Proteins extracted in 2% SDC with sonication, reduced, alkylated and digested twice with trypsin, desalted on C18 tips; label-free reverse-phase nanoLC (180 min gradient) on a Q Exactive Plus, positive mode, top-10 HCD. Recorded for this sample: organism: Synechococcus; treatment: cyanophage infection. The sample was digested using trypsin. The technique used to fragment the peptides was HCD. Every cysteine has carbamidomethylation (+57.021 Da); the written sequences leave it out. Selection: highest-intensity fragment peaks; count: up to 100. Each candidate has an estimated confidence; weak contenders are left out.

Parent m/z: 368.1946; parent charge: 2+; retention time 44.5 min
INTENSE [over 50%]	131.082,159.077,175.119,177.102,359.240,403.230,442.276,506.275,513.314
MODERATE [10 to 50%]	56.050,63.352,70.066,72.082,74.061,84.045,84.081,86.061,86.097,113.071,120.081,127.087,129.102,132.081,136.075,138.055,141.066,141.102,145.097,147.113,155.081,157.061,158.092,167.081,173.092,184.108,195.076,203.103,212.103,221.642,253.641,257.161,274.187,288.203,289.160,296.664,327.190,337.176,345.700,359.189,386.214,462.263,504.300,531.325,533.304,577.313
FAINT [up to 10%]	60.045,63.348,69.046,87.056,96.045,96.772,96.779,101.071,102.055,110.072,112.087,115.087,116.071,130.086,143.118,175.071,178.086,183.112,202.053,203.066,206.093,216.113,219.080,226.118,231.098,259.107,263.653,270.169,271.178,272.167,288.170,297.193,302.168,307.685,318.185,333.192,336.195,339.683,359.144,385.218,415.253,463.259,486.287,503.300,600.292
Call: GTAM(ox)ALR [almost certain]
Elemental formula: C29H54N10O10S | Mass error: +0.2 ppm | Bonds covered: 6 of 6 | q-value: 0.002 | Stretches of unproven order: none
Ion assignments:
y1	175.119
y2	288.203
y3	359.240
y4	506.275
y4 2+	253.641
y5	577.313
y5 2+	289.160
y6 2+	339.683
b2	159.077
y1-NH3	158.092
y2-NH3	271.178
y4-CH4SO	442.276
y4-CH4SO 2+	221.642
y5-CH4SO	513.314
y5-CH4SO 2+	257.161
y6-CH4SO 2+	307.685
b2-H2O	141.066
b3-H2O	212.103
a2	131.082
parent-CH4SO 2+	336.195
parent-H2O 2+	359.189
imm(T)	74.061
imm(L/I)	86.097
imm(R-NH3)	112.087